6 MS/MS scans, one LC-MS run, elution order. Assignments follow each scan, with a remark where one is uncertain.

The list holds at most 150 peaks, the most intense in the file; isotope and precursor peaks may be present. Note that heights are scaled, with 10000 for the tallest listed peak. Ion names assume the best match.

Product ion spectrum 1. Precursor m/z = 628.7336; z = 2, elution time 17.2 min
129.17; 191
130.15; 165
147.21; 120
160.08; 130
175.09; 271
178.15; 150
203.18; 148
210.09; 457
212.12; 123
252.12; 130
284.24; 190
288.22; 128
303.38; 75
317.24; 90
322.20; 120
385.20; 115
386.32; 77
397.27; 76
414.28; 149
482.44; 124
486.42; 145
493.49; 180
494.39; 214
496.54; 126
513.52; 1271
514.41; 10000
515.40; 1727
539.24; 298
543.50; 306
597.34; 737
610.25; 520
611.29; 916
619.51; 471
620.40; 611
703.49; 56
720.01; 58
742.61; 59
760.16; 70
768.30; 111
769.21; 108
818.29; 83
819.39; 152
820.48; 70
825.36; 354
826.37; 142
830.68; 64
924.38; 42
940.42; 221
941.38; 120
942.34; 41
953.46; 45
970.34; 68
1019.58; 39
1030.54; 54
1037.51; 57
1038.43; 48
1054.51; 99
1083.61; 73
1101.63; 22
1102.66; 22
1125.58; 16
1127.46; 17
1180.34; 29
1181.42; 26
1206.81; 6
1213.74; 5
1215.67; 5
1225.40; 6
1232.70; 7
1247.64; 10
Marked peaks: 539.24 y(4) | 825.36 y(7) | 826.37 y(7) iso1 | 940.42 y(8) | 941.38 y(8) iso1
Leading candidate: SDNDGDNGC[Carbamidomethyl]FR
Conf.: highly likely
Alternatives: n/a
Molecular formula: C47H69N17O22S; Matched intensity: 5%; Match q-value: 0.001

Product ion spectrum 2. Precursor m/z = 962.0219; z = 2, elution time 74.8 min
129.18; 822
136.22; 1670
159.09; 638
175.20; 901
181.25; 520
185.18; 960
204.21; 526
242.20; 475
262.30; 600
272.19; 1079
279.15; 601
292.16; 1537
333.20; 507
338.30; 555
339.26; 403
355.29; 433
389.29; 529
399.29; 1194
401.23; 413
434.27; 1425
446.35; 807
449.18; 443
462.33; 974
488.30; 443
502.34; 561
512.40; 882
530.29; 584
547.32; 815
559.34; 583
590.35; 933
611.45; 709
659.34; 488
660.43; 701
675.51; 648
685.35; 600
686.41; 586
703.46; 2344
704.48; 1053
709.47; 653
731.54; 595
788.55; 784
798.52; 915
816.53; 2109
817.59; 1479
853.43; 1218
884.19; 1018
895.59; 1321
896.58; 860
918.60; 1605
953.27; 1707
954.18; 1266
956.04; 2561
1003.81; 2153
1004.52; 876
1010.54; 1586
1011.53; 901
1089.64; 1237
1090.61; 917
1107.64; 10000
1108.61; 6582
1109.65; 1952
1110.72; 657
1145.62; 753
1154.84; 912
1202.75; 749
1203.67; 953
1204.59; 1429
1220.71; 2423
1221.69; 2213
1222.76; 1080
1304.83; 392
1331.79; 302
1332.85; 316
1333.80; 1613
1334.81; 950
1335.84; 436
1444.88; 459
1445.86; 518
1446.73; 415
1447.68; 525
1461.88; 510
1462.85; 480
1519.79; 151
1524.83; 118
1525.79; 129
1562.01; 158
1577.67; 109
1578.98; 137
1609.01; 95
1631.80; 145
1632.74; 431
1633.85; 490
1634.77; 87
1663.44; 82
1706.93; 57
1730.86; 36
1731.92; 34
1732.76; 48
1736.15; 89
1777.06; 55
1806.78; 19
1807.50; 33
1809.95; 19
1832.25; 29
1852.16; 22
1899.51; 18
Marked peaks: 129.18 a(2) or y(1)-H2O | 262.30 y(2) | 399.29 y(3) | 434.27 a(5) | 462.33 b(5) | 512.40 y(4) | 590.35 b(6) | 611.45 y(5) | 675.51 a(7) | 685.35 b(7)-H2O | 703.46 b(7) | 704.48 b(7) iso1 | 731.54 y(13)^2 | 788.55 a(8) | 798.52 b(8)-H2O | 816.53 b(8) | 884.19 y(16)^2 | 895.59 y(8) | 953.27 prec-H2O^2 | 1010.54 y(9) | 1089.64 y(10)-H2O | 1107.64 y(10) | 1108.61 y(10) iso1 | 1202.75 y(11)-H2O | 1203.67 y(11)-NH3 | 1220.71 y(11) | 1221.69 y(11) iso1 | 1333.80 y(12) | 1334.81 y(12) iso1 | 1444.88 y(13)-NH3 | 1445.86 y(13)-NH3 iso1 | 1461.88 y(13) | 1462.85 y(13) iso1 | 1524.83 b(15) | 1525.79 b(15) iso1 | 1777.06 b(17)
Leading candidate: GVTGFQILPN[Deamidated]GNIVLHDK
Conf.: highly likely
Alternatives: GVTGFQILPNGN[Deamidated]IVLHDK [less likely]
Molecular formula: C87H139N23O26; Matched intensity: 54%; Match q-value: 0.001

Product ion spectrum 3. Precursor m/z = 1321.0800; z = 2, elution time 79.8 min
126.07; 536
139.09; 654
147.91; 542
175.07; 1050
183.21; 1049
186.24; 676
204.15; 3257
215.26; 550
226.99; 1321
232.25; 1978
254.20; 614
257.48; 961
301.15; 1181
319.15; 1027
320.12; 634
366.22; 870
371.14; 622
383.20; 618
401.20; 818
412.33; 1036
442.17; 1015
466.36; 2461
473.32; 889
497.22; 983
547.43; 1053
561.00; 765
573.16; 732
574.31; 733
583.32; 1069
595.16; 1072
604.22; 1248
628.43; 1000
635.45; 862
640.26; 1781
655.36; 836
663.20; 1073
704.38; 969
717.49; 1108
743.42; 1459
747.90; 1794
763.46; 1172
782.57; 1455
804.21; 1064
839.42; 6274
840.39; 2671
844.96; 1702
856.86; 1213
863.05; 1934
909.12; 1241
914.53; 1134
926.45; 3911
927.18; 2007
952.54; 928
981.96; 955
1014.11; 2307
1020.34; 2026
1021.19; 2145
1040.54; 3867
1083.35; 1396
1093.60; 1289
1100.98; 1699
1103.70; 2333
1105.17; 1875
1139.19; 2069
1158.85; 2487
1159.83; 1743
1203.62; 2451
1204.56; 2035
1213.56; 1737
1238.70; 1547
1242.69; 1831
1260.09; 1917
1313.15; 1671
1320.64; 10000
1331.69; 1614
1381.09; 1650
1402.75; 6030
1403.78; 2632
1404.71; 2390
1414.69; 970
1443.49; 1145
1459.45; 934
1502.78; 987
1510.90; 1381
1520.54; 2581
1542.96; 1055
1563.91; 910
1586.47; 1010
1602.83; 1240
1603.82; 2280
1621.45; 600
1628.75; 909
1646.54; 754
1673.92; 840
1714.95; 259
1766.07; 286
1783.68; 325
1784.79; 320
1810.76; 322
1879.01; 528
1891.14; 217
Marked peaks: 175.07 y(1) | 215.26 y(2)-NH3 | 232.25 y(2) | 319.15 y(3) | 466.36 y(4) | 497.22 b(6)-H2O | 574.31 a(7) | 839.42 y(7) | 840.39 y(7) iso1 | 926.45 y(8) | 1020.34 y(18)^2 or b(11)-H2O | 1040.54 y(9) | 1203.62 y(10) | 1204.56 y(10) iso1 | 1238.70 b(13) | 1331.69 y(11) | 1402.75 y(12) | 1403.78 y(12) iso1 | 1602.83 y(14) | 1714.95 b(17) | 1766.07 y(15) | 1783.68 b(18)-H2O
Leading candidate: EDGGVGSDSAYTVAQYNSPFEFSGR via the M+1 peak
Conf.: almost certain
Alternatives: n/a
Molecular formula: C114H162N30O43; Matched intensity: 30%; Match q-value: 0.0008

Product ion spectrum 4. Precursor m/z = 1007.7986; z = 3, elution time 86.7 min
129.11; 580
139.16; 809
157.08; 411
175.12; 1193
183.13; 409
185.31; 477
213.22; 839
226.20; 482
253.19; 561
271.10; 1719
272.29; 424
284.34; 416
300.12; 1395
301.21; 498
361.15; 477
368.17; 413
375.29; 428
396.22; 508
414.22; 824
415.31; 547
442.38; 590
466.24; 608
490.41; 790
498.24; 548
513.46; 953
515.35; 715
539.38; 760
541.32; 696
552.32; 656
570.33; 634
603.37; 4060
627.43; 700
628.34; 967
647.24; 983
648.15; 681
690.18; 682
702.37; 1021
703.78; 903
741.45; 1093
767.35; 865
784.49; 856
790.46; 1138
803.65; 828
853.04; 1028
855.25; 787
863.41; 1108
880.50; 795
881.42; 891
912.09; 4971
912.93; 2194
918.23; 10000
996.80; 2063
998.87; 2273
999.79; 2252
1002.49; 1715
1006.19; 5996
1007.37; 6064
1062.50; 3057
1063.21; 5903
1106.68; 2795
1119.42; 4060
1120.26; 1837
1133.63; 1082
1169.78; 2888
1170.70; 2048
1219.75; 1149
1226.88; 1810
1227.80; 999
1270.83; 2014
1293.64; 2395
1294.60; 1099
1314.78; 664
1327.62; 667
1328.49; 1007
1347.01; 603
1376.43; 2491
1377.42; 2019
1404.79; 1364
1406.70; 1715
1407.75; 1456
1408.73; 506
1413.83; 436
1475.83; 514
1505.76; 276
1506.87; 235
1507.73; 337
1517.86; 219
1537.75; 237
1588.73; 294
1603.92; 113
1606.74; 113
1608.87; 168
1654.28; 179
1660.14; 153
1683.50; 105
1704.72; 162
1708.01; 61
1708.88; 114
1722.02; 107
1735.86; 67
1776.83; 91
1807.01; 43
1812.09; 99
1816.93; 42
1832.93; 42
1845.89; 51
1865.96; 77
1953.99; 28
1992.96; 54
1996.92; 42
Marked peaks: 129.11 a(2) | 139.16 b(2)-H2O | 157.08 b(2) | 175.12 y(1) | 253.19 b(3)-H2O | 271.10 b(3) | 368.17 b(4) | 466.24 b(5)-NH3 | 490.41 y(4) | 552.32 b(6)-H2O | 570.33 b(6) | 627.43 y(5) | 647.24 y(10)^2 | 703.78 y(11)^2 | 767.35 b(8)-H2O | 790.46 y(6) | 880.50 b(9)-H2O | 881.42 b(9)-NH3 | 912.09 y(24)-H2O^3 | 918.23 y(24)^3 | 1062.50 y(18)^2 | 1119.42 y(19)^2 | 1133.63 y(9) | 1169.78 y(20)^2 | 1226.88 y(21)^2 | 1293.64 y(10) | 1294.60 y(10) iso1 | 1314.78 b(13) | 1327.62 y(23)^2 | 1376.43 y(24)^2 | 1406.70 y(11) | 1407.75 y(11) iso1 | 1505.76 y(12) | 1506.87 y(12) iso1 | 1588.73 y(13)-H2O | 1606.74 y(13)
Leading candidate: [Acetyl]-GGNPDSNTLISDTTTVIC[Carbamidomethyl]LDDYHSLDR
Conf.: more likely than not
Alternatives: n/a

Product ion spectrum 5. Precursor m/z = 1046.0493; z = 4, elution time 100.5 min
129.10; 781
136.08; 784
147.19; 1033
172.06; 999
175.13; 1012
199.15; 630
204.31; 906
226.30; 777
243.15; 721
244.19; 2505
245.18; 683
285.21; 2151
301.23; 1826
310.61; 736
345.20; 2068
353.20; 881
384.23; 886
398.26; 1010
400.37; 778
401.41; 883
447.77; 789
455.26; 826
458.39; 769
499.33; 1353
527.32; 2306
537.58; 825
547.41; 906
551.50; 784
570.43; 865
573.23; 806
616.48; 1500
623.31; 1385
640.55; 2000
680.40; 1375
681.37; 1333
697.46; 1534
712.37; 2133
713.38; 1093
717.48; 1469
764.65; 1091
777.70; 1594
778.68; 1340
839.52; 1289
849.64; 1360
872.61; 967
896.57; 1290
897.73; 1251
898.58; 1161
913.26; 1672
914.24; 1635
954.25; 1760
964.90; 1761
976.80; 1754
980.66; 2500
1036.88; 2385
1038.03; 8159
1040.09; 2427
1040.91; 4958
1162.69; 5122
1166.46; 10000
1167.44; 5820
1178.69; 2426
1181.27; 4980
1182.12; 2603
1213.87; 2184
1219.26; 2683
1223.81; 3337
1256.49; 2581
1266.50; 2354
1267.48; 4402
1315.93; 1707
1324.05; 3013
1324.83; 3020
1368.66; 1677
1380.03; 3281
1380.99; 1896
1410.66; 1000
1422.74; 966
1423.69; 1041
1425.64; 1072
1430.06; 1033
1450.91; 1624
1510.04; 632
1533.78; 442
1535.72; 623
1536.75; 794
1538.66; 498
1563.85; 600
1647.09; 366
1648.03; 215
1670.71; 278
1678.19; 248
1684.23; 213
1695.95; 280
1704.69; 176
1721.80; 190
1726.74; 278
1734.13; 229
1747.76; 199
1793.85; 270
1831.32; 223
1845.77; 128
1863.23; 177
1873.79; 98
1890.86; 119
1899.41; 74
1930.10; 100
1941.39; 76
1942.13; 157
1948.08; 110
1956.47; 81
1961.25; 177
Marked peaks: 129.10 y(1)-H2O | 136.08 imm. Y | 147.19 y(1) | 172.06 b(2) | 226.30 y(2)-H2O | 243.15 y(4)^2 | 244.19 y(2) | 285.21 b(3) | 398.26 b(4) | 499.33 a(5) | 527.32 b(5) | 623.31 b(6)-NH3 | 680.40 b(7)-NH3 | 697.46 b(7) | 1162.69 y(31)^3 | 1166.46 y(20)^2 | 1178.69 b(12)-NH3 | 1181.27 y(32)^3 | 1219.26 y(33)^3 | 1223.81 y(21)^2 | 1267.48 y(22)^2 | 1324.05 y(23)^2 | 1380.03 y(24)^2 | 1422.74 b(14) | 1423.69 b(14) iso1 | 1430.06 y(25)^2 | 1535.72 b(15) | 1538.66 y(12) | 1563.85 y(28)-H2O^2 | 1734.13 y(31)-H2O^2
Leading candidate: GNILELGPENASQVILSNPVLNEGALEELM[Oxidation]KDQ[Deamidated]YLKPK
Conf.: more likely than not
Alternatives: GNILELGPEN[Deamidated]ASQVILSNPVLNEGALEELM[Oxidation]KDQYLKPK [less likely]; GNILELGPENASQVILSN[Deamidated]PVLNEGALEELM[Oxidation]KDQYLKPK [less likely]

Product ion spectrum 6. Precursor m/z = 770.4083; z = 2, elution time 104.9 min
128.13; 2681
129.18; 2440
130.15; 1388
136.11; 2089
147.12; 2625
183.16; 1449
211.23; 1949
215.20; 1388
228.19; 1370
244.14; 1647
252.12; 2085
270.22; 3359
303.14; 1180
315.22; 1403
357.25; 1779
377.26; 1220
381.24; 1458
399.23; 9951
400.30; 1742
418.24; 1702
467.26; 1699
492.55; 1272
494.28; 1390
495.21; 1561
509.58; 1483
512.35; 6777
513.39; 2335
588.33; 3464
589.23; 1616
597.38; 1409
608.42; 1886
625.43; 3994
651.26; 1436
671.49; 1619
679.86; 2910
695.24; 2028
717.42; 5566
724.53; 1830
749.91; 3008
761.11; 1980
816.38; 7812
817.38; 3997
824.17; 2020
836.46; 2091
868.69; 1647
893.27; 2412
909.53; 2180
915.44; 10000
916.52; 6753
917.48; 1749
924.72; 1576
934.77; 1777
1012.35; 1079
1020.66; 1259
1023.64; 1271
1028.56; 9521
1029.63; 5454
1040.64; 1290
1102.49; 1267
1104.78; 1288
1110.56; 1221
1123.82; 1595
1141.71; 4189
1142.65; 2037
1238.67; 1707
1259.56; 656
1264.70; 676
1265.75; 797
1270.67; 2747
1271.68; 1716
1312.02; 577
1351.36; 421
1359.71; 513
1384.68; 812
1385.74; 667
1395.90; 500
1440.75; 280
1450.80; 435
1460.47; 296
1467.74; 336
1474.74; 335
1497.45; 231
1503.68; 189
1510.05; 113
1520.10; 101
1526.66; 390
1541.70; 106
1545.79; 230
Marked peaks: 128.13 a(1) | 136.11 imm. Y | 244.14 y(2)-H2O | 252.12 b(2)-H2O | 270.22 b(2) | 381.24 b(3)-H2O | 399.23 b(3) | 400.30 b(3) iso1 | 494.28 b(4)-H2O | 495.21 b(4)-NH3 | 512.35 b(4) | 513.39 b(4) iso1 | 588.33 y(4) | 589.23 y(4) iso1 | 597.38 a(5) | 608.42 b(5)-NH3 | 625.43 b(5) | 717.42 y(5) | 724.53 b(6) | 816.38 y(6) | 817.38 y(6) iso1 | 915.44 y(7) | 916.52 y(7) iso1 | 1028.56 y(8) | 1029.63 y(8) iso1 | 1141.71 y(9) | 1142.65 y(9) iso1 | 1270.67 y(10) | 1271.68 y(10) iso1 | 1384.68 y(11) | 1385.74 y(11) iso1
Leading candidate: [Acetyl]-INELLVVEYYSR
Conf.: highly likely
Alternatives: n/a
Molecular formula: C71H110N16O22; Matched intensity: 61%; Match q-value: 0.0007

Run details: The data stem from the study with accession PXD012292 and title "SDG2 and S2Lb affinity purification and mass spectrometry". Species: Arabidopsis thaliana. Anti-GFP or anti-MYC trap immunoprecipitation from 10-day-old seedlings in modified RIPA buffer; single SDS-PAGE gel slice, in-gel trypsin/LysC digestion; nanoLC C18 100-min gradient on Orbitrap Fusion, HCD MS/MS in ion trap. Digested with trypsin. The mass spectrometer was Orbitrap Fusion. Fragments were measured at unit resolution, so match them within 0.5 m/z.